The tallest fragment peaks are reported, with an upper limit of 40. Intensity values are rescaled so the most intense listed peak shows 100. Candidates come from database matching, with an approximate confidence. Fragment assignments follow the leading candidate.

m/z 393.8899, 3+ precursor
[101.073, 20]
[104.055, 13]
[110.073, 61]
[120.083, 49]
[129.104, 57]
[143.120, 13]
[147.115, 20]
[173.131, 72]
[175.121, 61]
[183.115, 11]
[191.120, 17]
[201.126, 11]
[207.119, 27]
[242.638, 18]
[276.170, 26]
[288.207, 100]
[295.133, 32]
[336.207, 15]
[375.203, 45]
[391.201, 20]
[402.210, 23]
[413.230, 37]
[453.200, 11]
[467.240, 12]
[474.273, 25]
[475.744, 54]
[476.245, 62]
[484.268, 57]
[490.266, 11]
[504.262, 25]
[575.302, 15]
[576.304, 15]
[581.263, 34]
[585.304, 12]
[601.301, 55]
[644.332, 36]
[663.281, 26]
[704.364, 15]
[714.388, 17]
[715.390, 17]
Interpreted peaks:
mz,ion
147.115,y1
644.332,y6
391.201,y7(2+)
490.266,y9(2+)
201.126,b2
129.104,y1-H2O
183.115,b2-H2O
173.131,a2
110.073,imm H
Leading candidate: TVVVHPGDEVK, 90%
Modifications: none | Precursor error: +15.5 ppm | Bond coverage: 4 of 10 | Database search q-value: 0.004 | Source protein: L-ascorbate 6-phosphate lactonase (ulaG, A0A9Q3SXH8) | Protein positions: 164-174 | Species: Leuconostoc gasicomitatum | Residues whose order the peaks leave open: T1-V2, P6-V10
Further peaks fit a co-eluting peptide: ARFEAQVAER/3 at m/z 392.88, with y1 175.121, y3 375.203, y4 474.273, b4 504.262, b5 575.302

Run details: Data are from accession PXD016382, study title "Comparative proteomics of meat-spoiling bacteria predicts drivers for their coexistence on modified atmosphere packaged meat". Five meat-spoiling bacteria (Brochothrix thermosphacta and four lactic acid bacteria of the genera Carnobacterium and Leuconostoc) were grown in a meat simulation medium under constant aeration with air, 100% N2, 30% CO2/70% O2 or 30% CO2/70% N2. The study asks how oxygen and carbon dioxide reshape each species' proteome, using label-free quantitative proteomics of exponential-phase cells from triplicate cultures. Recorded for this sample: material: bacterial cells; medium: meat simulation medium; time: exponential growth phase. enzyme=trypsin. Instrument: Q Exactive HF-X, HCD.